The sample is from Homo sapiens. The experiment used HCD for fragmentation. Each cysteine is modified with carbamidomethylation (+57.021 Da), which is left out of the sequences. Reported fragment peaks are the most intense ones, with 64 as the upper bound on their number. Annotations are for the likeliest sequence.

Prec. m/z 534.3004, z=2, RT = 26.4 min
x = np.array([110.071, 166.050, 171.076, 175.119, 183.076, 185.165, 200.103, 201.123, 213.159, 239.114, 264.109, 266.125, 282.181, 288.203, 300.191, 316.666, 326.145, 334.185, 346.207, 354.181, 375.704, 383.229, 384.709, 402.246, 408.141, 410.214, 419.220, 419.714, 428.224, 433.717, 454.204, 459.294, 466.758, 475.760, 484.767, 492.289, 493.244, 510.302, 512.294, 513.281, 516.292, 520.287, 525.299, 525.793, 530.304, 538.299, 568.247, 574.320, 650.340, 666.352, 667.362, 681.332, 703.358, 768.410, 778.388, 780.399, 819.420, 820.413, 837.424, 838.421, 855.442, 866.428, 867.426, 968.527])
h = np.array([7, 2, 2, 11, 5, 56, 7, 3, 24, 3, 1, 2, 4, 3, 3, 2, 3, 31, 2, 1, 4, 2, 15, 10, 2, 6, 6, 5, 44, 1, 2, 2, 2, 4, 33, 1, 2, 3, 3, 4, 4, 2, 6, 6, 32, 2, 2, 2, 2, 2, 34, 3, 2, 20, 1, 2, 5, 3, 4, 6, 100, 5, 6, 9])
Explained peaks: y1 at 175.119, y2 at 288.203, y3 at 402.246, y4 at 530.304, y5 at 667.362, y5^2 at 334.185, y6 at 768.410, y6^2 at 384.709, y7 at 855.442, y7^2 at 428.224, y8 at 968.527, y8^2 at 484.767, b2 at 213.159, b3 at 300.191, b5 at 538.299, b6 at 666.352, b7 at 780.399, y4-18 at 512.294, y4-17 at 513.281, y5-17 at 650.340, y6-18^2 at 375.704, y7-18 at 837.424, y7-17 at 838.421, y7-18^2 at 419.220, y7-17^2 at 419.714, y8-18^2 at 475.760, b3-18 at 282.181, b4-18 at 383.229, b5-18 at 520.287, a2 at 185.165, a5 at 510.302, prec-18^2 at 525.299, int(LS) at 201.123, int(TH) at 239.114, int(HQ) at 266.125, int(STH) at 326.145, int(STHQ) at 454.204, H immonium at 110.071
Top hit: VLSTHQNIR
Estimated confidence: firm, 99%
Modified residues: none | Monoisotopic mass: 1066.5883 Da | Mass error: -2.0 ppm | Share of listed intensity explained: 87% | From protein: Malonate--CoA ligase ACSF3, mitochondrial (ACSF3, Q4G176) | Organism: Homo sapiens | Measured neutral mass: 1066.586 Da | Order not fixed by the main ion series: none